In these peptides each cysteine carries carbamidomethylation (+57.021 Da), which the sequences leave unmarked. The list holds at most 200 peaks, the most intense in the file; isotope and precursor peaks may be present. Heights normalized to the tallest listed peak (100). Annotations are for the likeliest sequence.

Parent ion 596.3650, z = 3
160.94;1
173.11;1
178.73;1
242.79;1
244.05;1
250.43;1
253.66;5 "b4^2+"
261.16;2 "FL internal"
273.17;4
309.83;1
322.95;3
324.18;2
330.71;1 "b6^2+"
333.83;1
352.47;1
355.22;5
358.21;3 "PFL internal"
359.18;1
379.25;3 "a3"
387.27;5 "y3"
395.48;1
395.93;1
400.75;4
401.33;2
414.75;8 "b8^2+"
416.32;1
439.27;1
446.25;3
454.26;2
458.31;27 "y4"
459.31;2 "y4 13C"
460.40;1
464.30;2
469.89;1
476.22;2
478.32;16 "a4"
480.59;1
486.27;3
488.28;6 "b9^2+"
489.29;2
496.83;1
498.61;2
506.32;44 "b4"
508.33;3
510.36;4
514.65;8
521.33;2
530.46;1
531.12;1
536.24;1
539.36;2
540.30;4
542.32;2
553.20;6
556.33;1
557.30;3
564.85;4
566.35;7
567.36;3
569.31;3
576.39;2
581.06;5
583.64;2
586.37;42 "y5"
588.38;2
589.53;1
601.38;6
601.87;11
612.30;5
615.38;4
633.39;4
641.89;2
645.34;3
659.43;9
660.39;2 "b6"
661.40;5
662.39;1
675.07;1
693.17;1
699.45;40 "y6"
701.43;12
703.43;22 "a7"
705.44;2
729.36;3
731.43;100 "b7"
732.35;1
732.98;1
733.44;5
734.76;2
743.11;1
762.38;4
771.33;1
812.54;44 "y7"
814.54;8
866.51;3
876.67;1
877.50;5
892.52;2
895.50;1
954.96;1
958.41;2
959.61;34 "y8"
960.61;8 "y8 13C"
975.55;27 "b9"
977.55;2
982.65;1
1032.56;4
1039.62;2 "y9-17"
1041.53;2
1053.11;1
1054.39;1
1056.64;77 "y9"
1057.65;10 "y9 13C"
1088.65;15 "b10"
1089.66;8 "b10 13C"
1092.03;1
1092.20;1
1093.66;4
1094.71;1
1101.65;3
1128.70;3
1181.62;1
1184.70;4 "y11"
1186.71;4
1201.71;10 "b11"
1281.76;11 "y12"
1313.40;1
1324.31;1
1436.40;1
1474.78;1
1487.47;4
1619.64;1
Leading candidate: RHLVPGAPFLLQALVR (high, 99%)
PTMs: none
Chemical formula: C84H139N25O18
Precursor mass error: +0.1 ppm
Bonds covered: 10 of 15
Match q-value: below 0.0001

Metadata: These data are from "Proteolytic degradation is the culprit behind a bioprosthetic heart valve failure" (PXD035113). Organism: Homo sapiens. The protease used was trypsin. Recorded on maXis.